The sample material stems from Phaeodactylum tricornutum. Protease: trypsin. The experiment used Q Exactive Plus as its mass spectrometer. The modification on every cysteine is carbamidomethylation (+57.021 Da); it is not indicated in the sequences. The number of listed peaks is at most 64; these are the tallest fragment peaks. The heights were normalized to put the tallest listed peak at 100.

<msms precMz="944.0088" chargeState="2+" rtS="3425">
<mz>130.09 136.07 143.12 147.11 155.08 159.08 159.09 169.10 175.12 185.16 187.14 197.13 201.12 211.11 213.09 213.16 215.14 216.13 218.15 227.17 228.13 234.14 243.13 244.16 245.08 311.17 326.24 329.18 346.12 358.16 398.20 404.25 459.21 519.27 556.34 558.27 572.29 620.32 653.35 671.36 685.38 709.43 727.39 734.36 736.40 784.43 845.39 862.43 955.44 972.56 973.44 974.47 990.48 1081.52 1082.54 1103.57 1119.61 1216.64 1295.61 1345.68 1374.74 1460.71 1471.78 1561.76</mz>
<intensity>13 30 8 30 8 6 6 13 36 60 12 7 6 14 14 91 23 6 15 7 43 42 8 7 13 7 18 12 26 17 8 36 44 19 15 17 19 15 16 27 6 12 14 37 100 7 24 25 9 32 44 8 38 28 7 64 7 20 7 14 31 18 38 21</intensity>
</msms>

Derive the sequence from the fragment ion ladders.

The neutral mass is 1886.003 Da for the 2+ precursor at m/z 944.0088.

y ladder (C-terminus first), start = water + proton (19.018):
y1 147.11: +128.09 = K
y2 234.14: +87.03 = S
y4 404.25: +170.11 = a gap that may be A + V, or G + L/I (this step gives no order)
y5 519.27: +115.02 = D
y6 620.32: +101.05 = T
y7 734.36: +114.04 = N
y8 862.43: +128.07 = Q
y9 990.48: +128.05 = Q
y10 1103.57: +113.09 = L/I
y11 1216.64: +113.07 = L/I
y12 1345.68: +129.04 = E
y13 1460.71: +115.03 = D
y14 1561.76: +101.05 = T
Remaining mass between the last y ion and MH+: 325.25 = a gap that this step does not resolve

The b-ion series, read from the N-terminus, with a start of 1.007 (one proton):
b2 213.16: +212.15 = a gap that may be L/I + V (this step gives no order)
b3 326.24: +113.08 = L/I
b ion 671.36: +345.12 = a gap that this step does not resolve
b ion 784.43: +113.07 = L/I

That gives <212.15>LTDELLQQNTD<170.11>SK; these steps do not settle the rest. L stands for leucine or isoleucine, which have the same mass.

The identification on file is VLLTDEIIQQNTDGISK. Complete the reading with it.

The gap of 212.15 is VL, calculated 212.152.
The gap of 170.11 is GI, calculated 170.106.
Total: 1886.000 Da calculated, 1886.003 Da from the precursor.

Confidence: confident
Explained peaks:
130.09,y1-NH3
147.11,y1
185.16,a2
187.14,int. LT-CO
197.13,int. LT-H2O
201.12,int. IS
213.16,b2
215.14,int. LT
216.13,y2-H2O
227.17,int. LL
234.14,y2
243.13,int. EI
245.08,int. DE
326.24,b3
346.12,int. TDE
358.16,int. DEI
404.25,y4
459.21,int. LTDE
519.27,y5
620.32,y6
653.35,b6-H2O
671.36,b6
734.36,y7
784.43,b7
845.39,y8-NH3
862.43,y8
973.44,y9-NH3
990.48,y9
1103.57,y10
1216.64,y11
1345.68,y12
1460.71,y13
1561.76,y14
Looks chimeric with: VQTSPPGTFPTAFGPALAK (2+), giving y2 218.15, b2 228.13, b3 329.18, y6 556.34, y11 1119.61, y14 1374.74, y15 1471.78